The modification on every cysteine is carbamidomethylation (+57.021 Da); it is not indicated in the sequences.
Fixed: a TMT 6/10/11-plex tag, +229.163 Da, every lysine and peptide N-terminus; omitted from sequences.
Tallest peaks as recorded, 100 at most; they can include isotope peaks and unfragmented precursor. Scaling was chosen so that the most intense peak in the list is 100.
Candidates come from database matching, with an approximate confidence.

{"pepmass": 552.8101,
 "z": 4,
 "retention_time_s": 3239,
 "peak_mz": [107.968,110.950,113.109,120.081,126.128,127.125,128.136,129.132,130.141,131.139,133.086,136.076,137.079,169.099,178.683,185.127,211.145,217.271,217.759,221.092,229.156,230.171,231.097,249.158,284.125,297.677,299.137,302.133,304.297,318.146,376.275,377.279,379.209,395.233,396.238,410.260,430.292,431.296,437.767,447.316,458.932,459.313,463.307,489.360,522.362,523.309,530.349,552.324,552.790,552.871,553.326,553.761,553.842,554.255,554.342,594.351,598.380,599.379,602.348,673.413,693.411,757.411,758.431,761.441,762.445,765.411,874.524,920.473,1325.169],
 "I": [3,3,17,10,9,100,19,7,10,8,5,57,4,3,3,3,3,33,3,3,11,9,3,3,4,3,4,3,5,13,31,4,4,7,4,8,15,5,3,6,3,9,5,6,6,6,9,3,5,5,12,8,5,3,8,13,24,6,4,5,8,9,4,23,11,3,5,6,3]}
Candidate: SIPAYLAETLYYAM(ox)K (prob. 99%)
Modified residues: oxidation on M14 | Formula: C98[13C]8H164N18[15N]2O28S | Calculated mass: 2207.1954 Da | Error: +7.2 ppm | Cleavages seen: 8 of 14 | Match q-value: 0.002 | Species: Rattus norvegicus
Peaks accounted for: 127.125 (reporter) | 136.076 (Imm-Y) | 376.275 (y1) | 598.380 (b4) | 761.441 (b5) | 128.136 (reporter) | 594.351 (y3) | 762.445 (b5 M+1) | 130.141 (reporter) | 757.411 (y4) | 530.349 (y3-64) | 459.313 (y2-64) | 230.171 (whole tag) | 126.128 (reporter) | 131.139 (reporter) | 693.411 (y4-64) | 129.132 (reporter) | 523.309 (y2) | 599.379 (b4 M+1) | 920.473 (y5) | 874.524 (b6) | 284.125 (internal-AET-18) | 379.209 (y4^2) | 137.079 (Imm-Y M+1) | 377.279 (y1 M+1) | 231.097 (internal-ET) | 185.127 (internal-LA) | 302.133 (internal-AET) | 211.145 (internal-IP) | 169.099 (internal-PA) | 297.677 (y3^2)

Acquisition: The sample originates from Rattus norvegicus. Sample conditions: material: adenohypophysis; multiplexed conditions: negative control and GnRH (gonadorelin) treated. The protein sample was treated with trypsin for digestion. Acquisition: HCD on Q Exactive HF.